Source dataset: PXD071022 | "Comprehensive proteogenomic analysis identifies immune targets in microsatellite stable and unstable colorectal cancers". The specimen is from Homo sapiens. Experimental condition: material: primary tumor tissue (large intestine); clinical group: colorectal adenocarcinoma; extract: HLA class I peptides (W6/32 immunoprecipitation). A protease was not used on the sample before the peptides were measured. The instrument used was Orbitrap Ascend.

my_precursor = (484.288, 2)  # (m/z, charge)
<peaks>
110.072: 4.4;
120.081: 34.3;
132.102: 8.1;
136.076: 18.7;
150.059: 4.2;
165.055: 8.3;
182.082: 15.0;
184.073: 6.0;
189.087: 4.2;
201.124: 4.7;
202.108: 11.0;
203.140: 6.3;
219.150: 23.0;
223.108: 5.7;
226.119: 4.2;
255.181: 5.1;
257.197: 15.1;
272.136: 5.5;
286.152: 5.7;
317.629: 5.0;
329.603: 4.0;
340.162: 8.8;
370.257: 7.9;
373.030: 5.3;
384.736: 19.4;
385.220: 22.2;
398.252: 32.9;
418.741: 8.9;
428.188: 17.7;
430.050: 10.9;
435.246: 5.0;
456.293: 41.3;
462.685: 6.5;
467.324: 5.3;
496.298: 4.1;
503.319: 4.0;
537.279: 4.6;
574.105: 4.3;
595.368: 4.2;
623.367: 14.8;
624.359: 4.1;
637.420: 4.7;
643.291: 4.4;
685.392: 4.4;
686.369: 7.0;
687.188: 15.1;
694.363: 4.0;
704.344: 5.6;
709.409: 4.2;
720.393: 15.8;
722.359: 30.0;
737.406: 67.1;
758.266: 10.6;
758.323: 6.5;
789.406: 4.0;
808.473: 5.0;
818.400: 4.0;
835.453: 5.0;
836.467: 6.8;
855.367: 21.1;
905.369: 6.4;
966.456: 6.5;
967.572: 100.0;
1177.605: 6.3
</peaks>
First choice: RQLPQNVL
Estimated confidence: 95%
Modified residues: none
Elemental formula: C42H74N14O12
Calculated mass: 966.5611 Da
Share of listed intensity explained: 32%
Protein match: Unconventional myosin-Ic (MYO1C, O00159)
Measured neutral mass: 966.561 Da
Fragment annotation:
| m/z | ion |
|---|---|
| 967.572 | prec |
| 737.406 | b6 |
| 398.252 | b3 |
| 623.367 | b5 |
| 418.741 | b7(2+) |
| 132.102 | y1 |
| 370.257 | a3 |
| 595.368 | a5 |
| 709.409 | a6 |